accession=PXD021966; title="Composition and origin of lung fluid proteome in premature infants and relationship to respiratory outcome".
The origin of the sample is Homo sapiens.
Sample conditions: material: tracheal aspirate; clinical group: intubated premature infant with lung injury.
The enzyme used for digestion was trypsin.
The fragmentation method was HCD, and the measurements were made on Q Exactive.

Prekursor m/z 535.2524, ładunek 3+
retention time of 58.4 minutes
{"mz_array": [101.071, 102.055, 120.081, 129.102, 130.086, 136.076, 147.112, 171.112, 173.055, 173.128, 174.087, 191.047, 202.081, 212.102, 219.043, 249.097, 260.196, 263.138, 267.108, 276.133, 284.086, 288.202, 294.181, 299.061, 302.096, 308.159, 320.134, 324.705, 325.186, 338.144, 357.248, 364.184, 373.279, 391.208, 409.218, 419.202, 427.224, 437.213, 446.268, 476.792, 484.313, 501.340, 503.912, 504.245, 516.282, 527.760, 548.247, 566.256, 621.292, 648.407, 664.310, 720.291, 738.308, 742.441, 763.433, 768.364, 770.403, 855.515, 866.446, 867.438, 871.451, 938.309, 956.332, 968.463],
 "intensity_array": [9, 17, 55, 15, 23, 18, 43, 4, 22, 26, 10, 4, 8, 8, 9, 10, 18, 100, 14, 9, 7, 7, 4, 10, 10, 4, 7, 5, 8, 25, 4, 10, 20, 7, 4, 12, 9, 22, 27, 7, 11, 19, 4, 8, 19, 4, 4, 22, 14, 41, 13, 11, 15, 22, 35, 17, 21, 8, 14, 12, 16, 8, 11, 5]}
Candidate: EHAVEGDCDFQLLK
Conf.: 99%
Alternatives: nothing close
Monoisotopic mass: 1602.7348 Da
Precursor mass error: +0.4 ppm
Intensity explained: 57%
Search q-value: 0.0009
From protein: Alpha-2-HS-glycoprotein (AHSG, P02765)
Location: 107-120
Species: Homo sapiens
Order not fixed by the main ion series: E1-H2, G6-D7
Annotation: imm Q = 101.071; a1+ = 102.055; imm F = 120.081; y1-H2O+ = 129.102; y1-NH3+ = 130.086; y1+ = 147.112; internal AV = 171.112; internal GD = 173.055; internal DC-CO = 191.047; internal DC = 219.043; b2-H2O+ = 249.097; y2+ = 260.196; b2+ = 267.108; internal FQ = 276.133; internal EGD-H2O = 284.086; internal EGD = 302.096; b3-H2O+ = 320.134; y5++ = 324.705; b3+ = 338.144; y3+ = 373.279; a4+ = 409.218; b4-H2O+ = 419.202; b4+ = 437.213; y4-NH3+ = 484.313; y4+ = 501.340; internal DFQL = 504.245; b5-H2O+ = 548.247; b5+ = 566.256; y5+ = 648.407; b7-H2O+ = 720.291; b7+ = 738.308; y6+ = 763.433; y7+ = 866.446; b9+ = 956.332